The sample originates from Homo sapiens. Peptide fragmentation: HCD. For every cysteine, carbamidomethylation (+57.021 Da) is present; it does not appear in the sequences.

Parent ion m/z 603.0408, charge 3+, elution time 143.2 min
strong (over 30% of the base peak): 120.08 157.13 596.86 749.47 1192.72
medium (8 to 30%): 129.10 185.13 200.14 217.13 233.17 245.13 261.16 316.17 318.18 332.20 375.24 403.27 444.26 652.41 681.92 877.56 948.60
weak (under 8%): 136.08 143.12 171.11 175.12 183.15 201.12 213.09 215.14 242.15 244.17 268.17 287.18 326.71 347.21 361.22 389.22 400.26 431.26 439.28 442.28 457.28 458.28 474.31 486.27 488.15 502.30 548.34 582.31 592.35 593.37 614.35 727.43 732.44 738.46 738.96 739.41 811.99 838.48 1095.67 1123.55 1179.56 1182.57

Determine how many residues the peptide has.
A total of 17 residues.

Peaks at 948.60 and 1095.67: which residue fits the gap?
Here the gap is 147.07, a match for phenylalanine (F) with its residue mass of 147.07.

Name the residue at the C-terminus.
It is arginine (R).

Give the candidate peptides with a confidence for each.
AIFLGIPFAKPPLGPLR, 0.99

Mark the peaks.
175.12,y1
442.28,y4
652.41,y6
326.71,y6++
749.47,y7
375.24,y7++
877.56,y8
439.28,y8++
948.60,y9
1095.67,y10
548.34,y10++
1192.72,y11
596.86,y11++
681.92,y13++
738.46,y14++
811.99,y15++
185.13,b2
332.20,b3
502.30,b5
732.44,y7-NH3
157.13,a2
474.31,a5
143.12,int(LG-CO)
171.11,int(LG)
200.14,int(AK)
217.13,int(PF-CO)
233.17,int(IF-CO)
245.13,int(PF)
261.16,int(IF)
268.17,int(GIP)
316.17,int(PFA)
318.18,int(FLG)
347.21,int(FAK)
431.26,int(IFLG)
444.26,int(PFAK)
120.08,Imm-F
738.96,y14++ 13C

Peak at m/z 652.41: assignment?
The annotation at m/z 652.41 is y6, which stands for the last 6 residues (PLGPLR), charge 1+.

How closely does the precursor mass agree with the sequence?
The calculated m/z equals 603.0379; accordingly, the error equals +4.7 ppm.

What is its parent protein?
Liver carboxylesterase 1 (CES1, P23141), residues 48 to 64.